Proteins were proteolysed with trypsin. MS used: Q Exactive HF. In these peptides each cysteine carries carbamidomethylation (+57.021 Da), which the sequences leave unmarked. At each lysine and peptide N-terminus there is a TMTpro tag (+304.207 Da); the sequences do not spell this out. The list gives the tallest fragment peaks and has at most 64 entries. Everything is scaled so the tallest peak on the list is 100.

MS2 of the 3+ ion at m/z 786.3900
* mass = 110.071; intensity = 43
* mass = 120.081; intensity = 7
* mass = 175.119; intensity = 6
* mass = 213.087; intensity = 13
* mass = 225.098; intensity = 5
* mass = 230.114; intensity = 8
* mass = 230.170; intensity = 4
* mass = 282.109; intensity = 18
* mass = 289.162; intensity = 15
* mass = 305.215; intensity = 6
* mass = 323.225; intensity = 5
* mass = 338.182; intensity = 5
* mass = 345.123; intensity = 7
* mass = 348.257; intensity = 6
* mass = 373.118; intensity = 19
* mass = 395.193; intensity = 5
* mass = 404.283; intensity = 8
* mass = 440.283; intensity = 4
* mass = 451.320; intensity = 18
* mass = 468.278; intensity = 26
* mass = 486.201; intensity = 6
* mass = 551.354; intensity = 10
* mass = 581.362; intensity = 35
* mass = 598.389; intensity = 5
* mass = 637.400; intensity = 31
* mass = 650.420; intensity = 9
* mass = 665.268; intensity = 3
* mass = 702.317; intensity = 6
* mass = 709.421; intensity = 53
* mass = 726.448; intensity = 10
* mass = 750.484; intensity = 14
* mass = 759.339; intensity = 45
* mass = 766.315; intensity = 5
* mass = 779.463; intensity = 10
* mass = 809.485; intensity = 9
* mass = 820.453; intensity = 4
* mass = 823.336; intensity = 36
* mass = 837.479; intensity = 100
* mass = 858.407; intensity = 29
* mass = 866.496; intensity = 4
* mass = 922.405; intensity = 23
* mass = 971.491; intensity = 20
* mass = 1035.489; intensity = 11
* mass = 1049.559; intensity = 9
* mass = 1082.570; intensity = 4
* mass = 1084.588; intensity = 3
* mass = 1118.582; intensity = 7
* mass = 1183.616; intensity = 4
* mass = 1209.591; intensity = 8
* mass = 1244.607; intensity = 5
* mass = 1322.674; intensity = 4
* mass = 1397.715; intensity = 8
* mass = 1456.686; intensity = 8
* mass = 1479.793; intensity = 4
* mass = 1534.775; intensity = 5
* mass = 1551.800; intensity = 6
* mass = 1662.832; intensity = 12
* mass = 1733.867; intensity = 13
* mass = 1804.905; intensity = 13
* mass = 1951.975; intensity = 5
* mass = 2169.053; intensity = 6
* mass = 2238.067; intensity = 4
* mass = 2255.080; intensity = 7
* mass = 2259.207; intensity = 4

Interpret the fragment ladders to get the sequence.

For precursor m/z 786.3900 and charge 3+: neutral mass 2356.148 Da.

Reading the y ions from the C-terminus, with water plus a proton (19.018) as the start:
y1 175.119: +156.101 = R
y2 289.162: +114.043 = N
y? 665.268: +376.106 = residues left unassigned
y? 766.315: +101.047 = T
y? 823.336: +57.021 = G
y? 922.405: +99.069 = V
y? 1035.489: +113.084 = L/I
The whole peptide (MH+) lies 1321.67 above the last y ion, matching residues left unassigned

The b ladder begins at 1.007 (a proton) and is read from the N-terminus:
b1 468.278: +467.271 = Y with the terminal +304.21
b2 581.362: +113.084 = L/I
b3 709.421: +128.059 = Q
b4 837.479: +128.058 = Q
b6 1049.559: +212.080 = possibly D + P
b7 1209.591: +160.032 = C(+57.02)
b8 1322.674: +113.083 = L/I

So far the sequence reads YLQQ<gap 212.080>CLLVGT<gap 376.106>NR, with masses in place of the unread parts. L is written for L/I.

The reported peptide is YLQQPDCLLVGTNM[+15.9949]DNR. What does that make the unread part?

Gap 212.080 -> PD (212.080)
Gap 376.106 -> NM[+15.9949]D (376.105)
The peptide's calculated mass is 2356.148 Da.

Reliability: almost certain
Fragment assignments: y1 = 175.119; int(PD) = 213.087; y2 = 289.162; whole tag = 305.215; int(PDC) = 373.118; a1 = 440.283; b1 = 468.278; int(PDCL) = 486.201; b2 = 581.362; y5 = 665.268; y6-64 = 702.317; b3 = 709.421; y7-64 = 759.339; y6 = 766.315; a4 = 809.485; b4-17 = 820.453; y7 = 823.336; b4 = 837.479; y8-64 = 858.407; y8 = 922.405; y9-64 = 971.491; y9 = 1035.489; b6 = 1049.559; b7 = 1209.591; y11-64 = 1244.607; b8 = 1322.674; y13-64 = 1456.686